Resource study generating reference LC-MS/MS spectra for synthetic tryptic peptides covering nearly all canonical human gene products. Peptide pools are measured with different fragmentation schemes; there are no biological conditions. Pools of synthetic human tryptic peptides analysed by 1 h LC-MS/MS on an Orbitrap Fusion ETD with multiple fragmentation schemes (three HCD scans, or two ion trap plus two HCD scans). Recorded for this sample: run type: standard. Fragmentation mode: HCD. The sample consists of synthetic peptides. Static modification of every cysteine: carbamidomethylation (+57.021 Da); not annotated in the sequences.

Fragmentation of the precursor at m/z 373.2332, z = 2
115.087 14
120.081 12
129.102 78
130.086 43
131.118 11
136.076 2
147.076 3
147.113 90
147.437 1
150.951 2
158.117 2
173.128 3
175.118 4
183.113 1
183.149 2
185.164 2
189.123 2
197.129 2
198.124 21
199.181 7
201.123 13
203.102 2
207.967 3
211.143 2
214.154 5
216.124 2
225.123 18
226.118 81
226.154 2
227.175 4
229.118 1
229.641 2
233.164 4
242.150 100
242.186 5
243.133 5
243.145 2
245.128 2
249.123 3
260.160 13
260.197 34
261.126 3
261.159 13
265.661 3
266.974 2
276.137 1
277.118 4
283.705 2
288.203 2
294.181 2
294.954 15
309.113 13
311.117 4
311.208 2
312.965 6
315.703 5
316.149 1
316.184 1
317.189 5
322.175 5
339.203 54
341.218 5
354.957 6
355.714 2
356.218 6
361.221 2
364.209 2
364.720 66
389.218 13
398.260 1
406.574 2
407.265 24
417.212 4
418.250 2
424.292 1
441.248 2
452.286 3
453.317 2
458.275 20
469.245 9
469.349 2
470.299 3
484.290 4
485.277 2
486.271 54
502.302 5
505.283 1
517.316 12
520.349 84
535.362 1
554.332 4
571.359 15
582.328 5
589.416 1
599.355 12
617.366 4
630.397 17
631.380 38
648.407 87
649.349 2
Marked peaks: 120.081 imm(F); 129.102 y1-H2O; 130.086 y1-NH3; 147.113 y1; 198.124 a2; 214.154 int QL-CO; 226.118 b2; 233.164 int LF-CO; 242.150 int QL; 242.186 y2-H2O; 260.197 y2; 261.159 int LF; 311.208 a3; 322.175 b3-NH3; 339.203 b3; 364.720 prec-NH3++; 389.218 int QLF; 407.265 y3; 458.275 a4; 469.245 b4-NH3; 486.271 b4; 502.302 int QLFL; 520.349 y4; 571.359 a5; 582.328 b5-NH3; 599.355 b5; 631.380 y5-NH3; 648.407 y5
Suggested sequence: PQLFLK - 0.98
Mods: none | Elemental formula: C37H60N8O8 | Calculated monoisotopic mass: 744.4534 Da | Error: -2.1 ppm | Matched intensity: 77% | Bonds covered: 5 of 5 | Neutral mass: 744.452 Da